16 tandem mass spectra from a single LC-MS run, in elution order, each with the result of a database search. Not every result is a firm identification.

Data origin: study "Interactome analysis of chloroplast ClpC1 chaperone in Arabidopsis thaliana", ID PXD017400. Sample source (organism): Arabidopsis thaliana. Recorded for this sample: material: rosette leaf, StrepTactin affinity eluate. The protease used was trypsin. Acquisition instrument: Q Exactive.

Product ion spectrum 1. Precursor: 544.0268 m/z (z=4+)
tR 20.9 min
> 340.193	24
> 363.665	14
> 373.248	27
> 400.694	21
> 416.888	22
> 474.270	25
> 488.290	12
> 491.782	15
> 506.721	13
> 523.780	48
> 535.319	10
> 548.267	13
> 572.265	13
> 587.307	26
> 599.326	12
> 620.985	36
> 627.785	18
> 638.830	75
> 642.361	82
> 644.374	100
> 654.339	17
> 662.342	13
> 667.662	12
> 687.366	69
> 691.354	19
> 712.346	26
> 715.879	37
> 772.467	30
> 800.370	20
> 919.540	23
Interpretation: K[Carbamidomethyl]YQAHDPDNQFKVGDVVR 25%; else KYQAH[Carbamidomethyl]DPDNQFKVGDVVR 5%; else KYQAHD[Carbamidomethyl]PDNQFKVGDVVR 5%; else something else 65%
Assigned peaks for the first candidate: 488.290 (y4), 644.374 (y6), 772.467 (y7), 919.540 (y8), 638.830 (y11++), 687.366 (y12++), 800.370 (b6), 400.694 (b6++), 506.721 (b8++), 627.785 (b10++)

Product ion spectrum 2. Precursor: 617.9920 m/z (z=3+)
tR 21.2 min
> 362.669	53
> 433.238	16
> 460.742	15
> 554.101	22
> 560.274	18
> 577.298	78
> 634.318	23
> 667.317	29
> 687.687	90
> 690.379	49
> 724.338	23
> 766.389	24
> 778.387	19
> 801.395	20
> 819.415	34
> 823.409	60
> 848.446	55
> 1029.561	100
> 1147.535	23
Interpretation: [Carbamidomethyl]-VGGSTHQVPIEIGSTQGK 25%; else VGGSTH[Carbamidomethyl]QVPIEIGSTQGK 10%; else something else 65%
Assigned peaks for the first candidate: 433.238 (y4), 577.298 (y6), 690.379 (y7), 819.415 (y8), 1029.561 (y10), 848.446 (y17++), 724.338 (b7), 362.669 (b7++), 823.409 (b8), 460.742 (b9++), 560.274 (y6-NH3), 801.395 (y8-H2O)

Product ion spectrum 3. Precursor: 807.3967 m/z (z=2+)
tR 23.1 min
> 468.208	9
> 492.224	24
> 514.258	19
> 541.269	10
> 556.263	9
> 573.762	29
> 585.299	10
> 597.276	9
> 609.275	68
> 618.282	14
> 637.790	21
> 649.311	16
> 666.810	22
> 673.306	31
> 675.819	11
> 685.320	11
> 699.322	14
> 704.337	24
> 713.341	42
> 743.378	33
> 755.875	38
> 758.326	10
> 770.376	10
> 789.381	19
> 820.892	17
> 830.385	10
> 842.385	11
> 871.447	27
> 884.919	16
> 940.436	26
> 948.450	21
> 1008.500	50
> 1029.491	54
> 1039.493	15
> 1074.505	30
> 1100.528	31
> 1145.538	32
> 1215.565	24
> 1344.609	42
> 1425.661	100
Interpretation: [Formyl]-IKEDAPRQDESAGLG 70%; else IK[Formyl]EDAPRQDESAGLG 15%; else something else 15%
Assigned peaks for the first candidate: 1029.491 (y10), 1100.528 (y11), 1215.565 (y12), 1344.609 (y13), 514.258 (b4), 585.299 (b5), 541.269 (b9++), 649.311 (b11++), 1425.661 (b13), 713.341 (b13++), 758.326 (y8-H2O), 597.276 (b10-NH3++), 675.819 (b12-H2O++), 704.337 (b13-H2O++)

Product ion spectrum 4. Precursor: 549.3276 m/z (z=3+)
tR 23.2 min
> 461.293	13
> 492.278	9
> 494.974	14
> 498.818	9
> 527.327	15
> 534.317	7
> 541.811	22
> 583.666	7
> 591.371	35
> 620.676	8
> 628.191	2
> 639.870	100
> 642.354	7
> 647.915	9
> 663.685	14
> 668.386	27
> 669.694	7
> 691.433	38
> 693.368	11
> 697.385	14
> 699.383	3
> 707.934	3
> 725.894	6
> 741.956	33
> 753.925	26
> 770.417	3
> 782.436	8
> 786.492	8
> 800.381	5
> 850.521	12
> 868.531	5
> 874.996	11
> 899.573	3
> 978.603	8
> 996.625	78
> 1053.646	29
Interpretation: YTSIK[Carbamidomethyl]PLGDRVLVK 75%; else something else 25%
Assigned peaks: 786.492 (y7), 899.573 (y8), 996.625 (y9), 498.818 (y9++), 591.371 (y10++), 647.915 (y11++), 691.433 (y12++), 461.293 (y12+++), 741.956 (y13++), 494.974 (y13+++), 978.603 (y9-H2O)

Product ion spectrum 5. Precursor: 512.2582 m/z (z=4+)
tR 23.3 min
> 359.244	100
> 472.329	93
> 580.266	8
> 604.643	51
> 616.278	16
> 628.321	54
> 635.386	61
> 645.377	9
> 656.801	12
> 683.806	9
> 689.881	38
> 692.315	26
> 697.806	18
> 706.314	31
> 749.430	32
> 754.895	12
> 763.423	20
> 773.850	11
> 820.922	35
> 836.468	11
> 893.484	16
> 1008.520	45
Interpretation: YAGNDFK[Carbamidomethyl]GKDGSNYIALR 35%; else YAGNDFKGK[Carbamidomethyl]DGSNYIALR 35%; else something else 30%
Assigned peaks for the first candidate: 359.244 (y3), 472.329 (y4), 635.386 (y5), 749.430 (y6), 836.468 (y7), 893.484 (y8), 1008.520 (y9), 689.881 (y12++), 763.423 (y13++), 820.922 (y14++), 604.643 (y16+++), 628.321 (y17+++), 706.314 (b13++), 754.895 (y13-NH3++), 697.806 (b13-NH3++)

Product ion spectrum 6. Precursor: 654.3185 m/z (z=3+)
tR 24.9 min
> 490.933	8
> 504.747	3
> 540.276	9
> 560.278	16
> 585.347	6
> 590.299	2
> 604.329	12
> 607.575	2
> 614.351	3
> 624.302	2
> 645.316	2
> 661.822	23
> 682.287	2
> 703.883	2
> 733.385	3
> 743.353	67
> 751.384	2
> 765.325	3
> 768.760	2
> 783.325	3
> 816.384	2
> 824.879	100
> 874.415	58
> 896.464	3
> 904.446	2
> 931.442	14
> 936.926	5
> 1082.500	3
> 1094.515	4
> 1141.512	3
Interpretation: VNVYYNEASC[Carbamidomethyl]GR[Methyl]YVPR 35%; else something else 65%
Assigned peaks: 504.747 (y8++), 540.276 (y9++), 661.822 (y11++), 743.353 (y12++), 824.879 (y13++), 874.415 (y14++), 931.442 (y15++), 904.446 (y7-NH3)

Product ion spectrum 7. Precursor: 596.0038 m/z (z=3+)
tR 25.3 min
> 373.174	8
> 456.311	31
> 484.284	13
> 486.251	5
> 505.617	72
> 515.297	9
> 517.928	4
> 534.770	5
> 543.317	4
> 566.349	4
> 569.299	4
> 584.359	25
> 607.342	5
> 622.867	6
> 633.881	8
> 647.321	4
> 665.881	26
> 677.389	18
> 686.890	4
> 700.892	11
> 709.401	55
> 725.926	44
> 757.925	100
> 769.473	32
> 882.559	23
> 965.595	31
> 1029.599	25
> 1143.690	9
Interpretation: SALPSSTIM[Oxidation]IK[Carbamidomethyl]QPIAR 40%; else something else 60%
Assigned peaks: 584.359 (y5), 769.473 (y6), 882.559 (y7), 1029.599 (y8), 515.297 (y8++), 665.881 (y11++), 709.401 (y12++), 757.925 (y13++), 505.617 (y13+++), 543.317 (y14+++), 965.595 (y8-CH4SO), 633.881 (y11-CH4SO++), 700.892 (y12-NH3++), 725.926 (y13-CH4SO++), 373.174 (internal-PSST)

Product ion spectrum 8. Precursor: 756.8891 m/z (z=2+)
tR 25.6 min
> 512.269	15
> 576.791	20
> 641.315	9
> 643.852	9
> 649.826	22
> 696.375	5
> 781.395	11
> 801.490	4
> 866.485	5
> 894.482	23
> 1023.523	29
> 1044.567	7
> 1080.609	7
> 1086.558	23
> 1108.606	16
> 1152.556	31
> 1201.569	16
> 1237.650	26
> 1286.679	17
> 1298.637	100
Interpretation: TLPDQRNLGIEEQ 90%
Assigned peaks: 1086.558 (y9), 1201.569 (y10), 1298.637 (y11), 649.826 (y11++), 1108.606 (b10), 1237.650 (b11), 641.315 (y11-NH3++), 1080.609 (a10)

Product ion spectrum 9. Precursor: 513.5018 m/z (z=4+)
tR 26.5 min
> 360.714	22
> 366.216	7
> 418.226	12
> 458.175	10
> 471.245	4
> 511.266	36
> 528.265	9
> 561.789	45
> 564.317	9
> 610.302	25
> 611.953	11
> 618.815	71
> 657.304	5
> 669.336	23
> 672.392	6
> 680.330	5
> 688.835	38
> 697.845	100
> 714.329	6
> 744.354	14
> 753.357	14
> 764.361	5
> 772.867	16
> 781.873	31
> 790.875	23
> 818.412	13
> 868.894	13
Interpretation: K[Methyl]APC[Carbamidomethyl]GEGTNTWDRFELR 85%; else something else 15%
Assigned peaks: 564.317 (y4), 360.714 (y5++), 418.226 (y6++), 511.266 (y7++), 561.789 (y8++), 618.815 (y9++), 669.336 (y10++), 697.845 (y11++), 790.875 (y13++), 471.245 (b4), 528.265 (b5), 657.304 (b6), 714.329 (b7), 818.412 (y6-NH3), 610.302 (y9-NH3++), 688.835 (y11-H2O++), 753.357 (y12-H2O++), 781.873 (y13-H2O++)

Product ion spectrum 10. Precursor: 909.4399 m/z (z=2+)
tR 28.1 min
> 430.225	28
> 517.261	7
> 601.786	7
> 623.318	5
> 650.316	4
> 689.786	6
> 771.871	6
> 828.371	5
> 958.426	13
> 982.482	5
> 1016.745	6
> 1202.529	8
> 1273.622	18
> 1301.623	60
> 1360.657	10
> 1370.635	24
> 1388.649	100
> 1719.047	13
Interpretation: SGPDSDGRVSPFVSPGVAS 90%
Assigned peaks: 430.225 (y5), 517.261 (y6), 958.426 (b10), 1202.529 (b12), 601.786 (b12++), 1301.623 (b13), 1388.649 (b14), 771.871 (b16++), 1370.635 (b14-H2O), 1273.622 (a13), 1360.657 (a14)

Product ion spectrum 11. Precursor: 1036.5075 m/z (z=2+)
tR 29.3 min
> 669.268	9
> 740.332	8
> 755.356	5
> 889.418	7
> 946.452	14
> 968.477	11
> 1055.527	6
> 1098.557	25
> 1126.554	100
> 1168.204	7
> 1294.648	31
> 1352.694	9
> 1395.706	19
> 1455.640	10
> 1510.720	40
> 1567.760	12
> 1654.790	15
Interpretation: YVLTGRYDSAPATDGSGTALG 90%
Assigned peaks: 946.452 (y11), 968.477 (b8), 1055.527 (b9), 1126.554 (b10), 1294.648 (b12), 1395.706 (b13), 1510.720 (b14), 1567.760 (b15), 1654.790 (b16), 1098.557 (a10)

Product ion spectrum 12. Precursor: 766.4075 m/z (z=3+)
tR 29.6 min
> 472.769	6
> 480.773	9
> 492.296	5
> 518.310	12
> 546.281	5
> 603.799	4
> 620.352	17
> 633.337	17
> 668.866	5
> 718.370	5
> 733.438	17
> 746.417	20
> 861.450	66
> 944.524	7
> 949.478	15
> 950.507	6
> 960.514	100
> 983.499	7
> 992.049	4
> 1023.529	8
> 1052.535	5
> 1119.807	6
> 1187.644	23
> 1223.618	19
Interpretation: HILQQLQTM[Oxidation]NIVDLDTKGGR at M+1 85%; else something else 15%
Assigned peaks: 518.310 (y5), 633.337 (y6), 746.417 (y7), 861.450 (y8), 960.514 (y9), 1187.644 (y11), 718.370 (y13++), 1023.529 (y18++), 492.296 (b4), 620.352 (b5), 733.438 (b6), 1223.618 (b10), 668.866 (b11++), 944.524 (b8-H2O), 472.769 (b8-H2O++), 546.281 (b9-H2O++), 603.799 (b10-NH3++), 1052.535 (b19-H2O++)

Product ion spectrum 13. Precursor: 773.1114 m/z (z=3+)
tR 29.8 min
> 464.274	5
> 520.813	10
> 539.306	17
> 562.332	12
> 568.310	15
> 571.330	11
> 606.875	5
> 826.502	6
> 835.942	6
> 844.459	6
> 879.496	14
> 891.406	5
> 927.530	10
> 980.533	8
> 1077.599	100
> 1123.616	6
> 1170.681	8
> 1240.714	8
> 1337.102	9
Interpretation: TIGKNK[Carbamidomethyl]IDITVPTGAQIIYSK 15%; else [Carbamidomethyl]-TIGKNKIDITVPTGAQIIYSK 10%; else TIGK[Carbamidomethyl]NKIDITVPTGAQIIYSK 5%; else TIGKNKID[Carbamidomethyl]ITVPTGAQIIYSK 5%; else something else 65%
Assigned peaks for the first candidate: 879.496 (y8), 980.533 (y9), 1077.599 (y10), 539.306 (y10++), 927.530 (b8), 464.274 (b8++), 520.813 (b9++), 571.330 (b10++), 1240.714 (b11), 562.332 (b10-H2O++), 568.310 (internal-PTGAQI)

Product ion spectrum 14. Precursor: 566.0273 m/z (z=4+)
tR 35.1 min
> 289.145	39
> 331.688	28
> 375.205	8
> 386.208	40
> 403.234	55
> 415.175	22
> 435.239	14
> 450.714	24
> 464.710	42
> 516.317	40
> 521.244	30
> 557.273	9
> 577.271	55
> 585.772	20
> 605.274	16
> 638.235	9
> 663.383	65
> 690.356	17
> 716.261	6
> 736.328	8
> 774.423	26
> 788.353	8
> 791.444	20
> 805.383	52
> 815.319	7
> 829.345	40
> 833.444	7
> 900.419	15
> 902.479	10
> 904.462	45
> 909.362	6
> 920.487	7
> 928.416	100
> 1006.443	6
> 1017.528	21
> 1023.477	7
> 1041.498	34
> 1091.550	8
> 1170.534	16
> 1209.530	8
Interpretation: unassigned

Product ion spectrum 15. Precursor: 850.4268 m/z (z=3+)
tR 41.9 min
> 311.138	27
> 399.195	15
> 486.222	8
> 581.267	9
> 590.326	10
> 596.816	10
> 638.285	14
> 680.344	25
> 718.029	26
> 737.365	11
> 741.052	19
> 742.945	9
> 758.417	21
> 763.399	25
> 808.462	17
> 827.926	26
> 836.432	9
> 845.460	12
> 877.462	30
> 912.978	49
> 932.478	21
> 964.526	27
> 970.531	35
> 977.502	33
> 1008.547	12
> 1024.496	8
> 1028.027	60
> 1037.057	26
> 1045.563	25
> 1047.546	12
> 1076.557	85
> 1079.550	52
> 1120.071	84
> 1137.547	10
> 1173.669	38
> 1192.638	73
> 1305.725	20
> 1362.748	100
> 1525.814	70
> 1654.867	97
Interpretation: YFSPTEAVEYGIIDKVVYNE[Carbamidomethyl]R 50%; else YFSPTEAVEYGIIDK[Carbamidomethyl]VVYNER 15%; else something else 35%
Assigned peaks for the first candidate: 638.285 (y4), 737.365 (y5), 836.432 (y6), 964.526 (y7), 1079.550 (y8), 1192.638 (y9), 596.816 (y9++), 1305.725 (y10), 1362.748 (y11), 1525.814 (y12), 763.399 (y12++), 1654.867 (y13), 827.926 (y13++), 877.462 (y14++), 912.978 (y15++), 977.502 (y16++), 1028.027 (y17++), 1076.557 (y18++), 1120.071 (y19++), 311.138 (b2)

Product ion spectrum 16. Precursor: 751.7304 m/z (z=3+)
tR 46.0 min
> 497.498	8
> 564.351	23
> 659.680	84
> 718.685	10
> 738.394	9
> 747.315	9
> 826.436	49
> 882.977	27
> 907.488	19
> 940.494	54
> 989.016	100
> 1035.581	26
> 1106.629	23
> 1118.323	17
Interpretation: YLPDLTDSELAKEVDYLIR 90%
Assigned peaks: 564.351 (y4), 907.488 (y7), 1035.581 (y8), 1106.629 (y9), 826.436 (y14++), 882.977 (y15++), 940.494 (y16++), 989.016 (y17++), 659.680 (y17+++)